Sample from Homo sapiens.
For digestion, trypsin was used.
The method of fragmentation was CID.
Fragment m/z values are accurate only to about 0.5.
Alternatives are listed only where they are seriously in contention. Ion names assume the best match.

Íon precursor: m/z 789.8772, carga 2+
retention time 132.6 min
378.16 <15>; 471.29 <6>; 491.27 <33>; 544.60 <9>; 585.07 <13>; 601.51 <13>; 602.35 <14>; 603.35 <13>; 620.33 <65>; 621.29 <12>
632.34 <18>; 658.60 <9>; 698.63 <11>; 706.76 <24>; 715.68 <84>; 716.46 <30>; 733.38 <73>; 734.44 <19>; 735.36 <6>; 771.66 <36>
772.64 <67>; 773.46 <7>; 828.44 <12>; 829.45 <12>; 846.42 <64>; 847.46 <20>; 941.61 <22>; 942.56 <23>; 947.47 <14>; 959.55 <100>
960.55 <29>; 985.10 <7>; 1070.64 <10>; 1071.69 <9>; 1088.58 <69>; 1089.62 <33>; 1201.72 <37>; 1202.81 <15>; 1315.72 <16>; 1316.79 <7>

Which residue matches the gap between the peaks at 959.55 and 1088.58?
The distance between the peaks is 129.03, which fits the residue mass of glutamate (E), 129.04.

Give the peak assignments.
378.16: y3
491.27: y4
620.33: y5
733.38: y6
947.47: y8
632.34: b5
959.55: b8
1088.58: b9
1201.72: b10
1315.72: b11
602.35: y5-H2O
941.61: b8-H2O
942.56: b8-NH3
1070.64: b9-H2O
828.44: b7-H2O or y7-H2O
829.45: b7-NH3 or y7-NH3
846.42: y7 or b7
621.29: y5 M+1
734.44: y6 M+1
960.55: b8 M+1
1089.62: b9 M+1
1202.81: b10 M+1
1316.79: b11 M+1

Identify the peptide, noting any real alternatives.
QM(ox)LDQTLLELNNM (0.99)

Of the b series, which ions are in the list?
b5, b8, b9, b10 and b11.

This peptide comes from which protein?
Isoform 2 of Tropomyosin alpha-1 chain (TPM1, P09493-2), residues 216 to 228; the same sequence is also encoded elsewhere (other genes: 1).

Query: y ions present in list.
y3, y4, y5, y6 and y8.

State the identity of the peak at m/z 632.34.
m/z 632.34 is labelled b5, which refers to the first 5 residues (QMLDQ), charge 1+.